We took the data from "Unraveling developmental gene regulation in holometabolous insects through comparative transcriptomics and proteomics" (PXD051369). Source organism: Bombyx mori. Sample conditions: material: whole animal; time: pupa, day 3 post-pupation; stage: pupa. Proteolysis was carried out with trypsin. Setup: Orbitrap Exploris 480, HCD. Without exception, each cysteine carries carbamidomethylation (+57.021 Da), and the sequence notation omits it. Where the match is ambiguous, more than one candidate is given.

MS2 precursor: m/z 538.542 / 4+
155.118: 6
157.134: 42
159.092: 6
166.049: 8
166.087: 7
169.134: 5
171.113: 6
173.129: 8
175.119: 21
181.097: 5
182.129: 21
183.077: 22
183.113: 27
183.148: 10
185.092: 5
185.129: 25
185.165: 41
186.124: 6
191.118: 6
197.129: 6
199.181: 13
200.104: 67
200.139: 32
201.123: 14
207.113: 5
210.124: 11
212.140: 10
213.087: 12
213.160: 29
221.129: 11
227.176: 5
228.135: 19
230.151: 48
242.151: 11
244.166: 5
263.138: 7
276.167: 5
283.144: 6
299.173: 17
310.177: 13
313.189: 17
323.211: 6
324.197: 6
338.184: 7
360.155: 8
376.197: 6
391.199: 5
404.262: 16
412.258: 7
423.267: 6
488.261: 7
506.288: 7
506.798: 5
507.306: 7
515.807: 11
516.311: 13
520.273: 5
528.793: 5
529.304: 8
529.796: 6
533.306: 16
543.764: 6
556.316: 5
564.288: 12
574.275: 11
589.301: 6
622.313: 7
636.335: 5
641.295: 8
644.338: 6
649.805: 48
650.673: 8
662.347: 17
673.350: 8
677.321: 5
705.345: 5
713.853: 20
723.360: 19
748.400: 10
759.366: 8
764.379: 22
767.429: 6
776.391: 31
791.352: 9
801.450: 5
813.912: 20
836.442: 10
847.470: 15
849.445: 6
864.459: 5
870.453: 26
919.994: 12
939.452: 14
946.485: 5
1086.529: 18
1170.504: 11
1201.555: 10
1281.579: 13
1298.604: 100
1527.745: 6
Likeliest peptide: IAQVLVTKPDFYNEETRK
Estimated confidence: 0.99
Calculated mass: 2150.1372 Da; Bonds covered: 14 of 17; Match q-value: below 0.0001; Measured neutral mass: 2150.139 Da
Peak identities: [(1298.604, "y10"), (649.805, "y10++"), (157.134, "a2"), (776.391, "y6"), (870.453, "y14++"), (185.129, "b2"), (764.379, "y12++"), (713.853, "y11++"), (813.912, "y13++"), (1086.529, "y8"), (299.173, "internal-AQV"), (662.347, "y5"), (313.189, "b3"), (404.262, "y3"), (533.306, "y4"), (939.452, "y7"), (1281.579, "y10-NH3"), (919.994, "y15++"), (1201.555, "y9"), (360.155, "internal-PDF"), (641.295, "y10-NH3++"), (759.366, "y6-NH3"), (412.258, "b4"), (543.764, "y8++"), (1527.745, "y12"), (644.338, "y5-H2O"), (705.345, "y11-NH3++")]